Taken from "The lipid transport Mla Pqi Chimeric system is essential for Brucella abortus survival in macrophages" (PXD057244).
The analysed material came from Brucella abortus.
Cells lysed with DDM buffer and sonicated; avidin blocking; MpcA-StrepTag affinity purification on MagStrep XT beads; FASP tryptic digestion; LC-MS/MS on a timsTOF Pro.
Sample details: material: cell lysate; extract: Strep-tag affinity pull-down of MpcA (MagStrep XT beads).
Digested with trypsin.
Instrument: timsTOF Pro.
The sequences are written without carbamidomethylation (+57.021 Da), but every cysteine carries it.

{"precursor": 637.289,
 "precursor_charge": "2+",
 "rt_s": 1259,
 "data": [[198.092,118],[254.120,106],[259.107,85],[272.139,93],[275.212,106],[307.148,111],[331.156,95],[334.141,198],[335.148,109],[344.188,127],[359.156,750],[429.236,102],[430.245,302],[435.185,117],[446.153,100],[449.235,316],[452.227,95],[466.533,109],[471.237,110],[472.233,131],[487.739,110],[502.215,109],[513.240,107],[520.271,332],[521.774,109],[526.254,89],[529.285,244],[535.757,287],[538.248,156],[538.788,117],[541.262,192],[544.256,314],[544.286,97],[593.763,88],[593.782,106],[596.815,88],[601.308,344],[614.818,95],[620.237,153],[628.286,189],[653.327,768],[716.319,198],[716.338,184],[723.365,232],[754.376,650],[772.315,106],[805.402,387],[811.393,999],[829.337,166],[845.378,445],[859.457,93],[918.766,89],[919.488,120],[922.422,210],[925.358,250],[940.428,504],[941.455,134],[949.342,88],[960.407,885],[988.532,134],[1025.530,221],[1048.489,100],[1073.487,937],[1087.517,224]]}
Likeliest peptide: GEFEGTGFSQSK (prob. 99%)
PTMs: none; Chemical formula: C55H80N14O21; Calculated monoisotopic mass: 1272.5622 Da; Backbone bonds with an ion: 6 of 11; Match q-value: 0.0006; Protein match: Outer membrane protein, hypothetical (BruAb1_0116, F8WJU4)
Peak assignments:
| m/z | ion |
|---|---|
| 334.141 | b3 |
| 344.188 | y3-H2O |
| 435.185 | FEGT internal |
| 449.235 | y4 |
| 544.256 | y10²⁺ |
| 628.286 | prec-H2O²⁺ |
| 653.327 | y6 |
| 754.376 | y7 |
| 811.393 | y8 |
| 922.422 | y9-H2O |
| 940.428 | y9 |
| 1087.517 | y10 |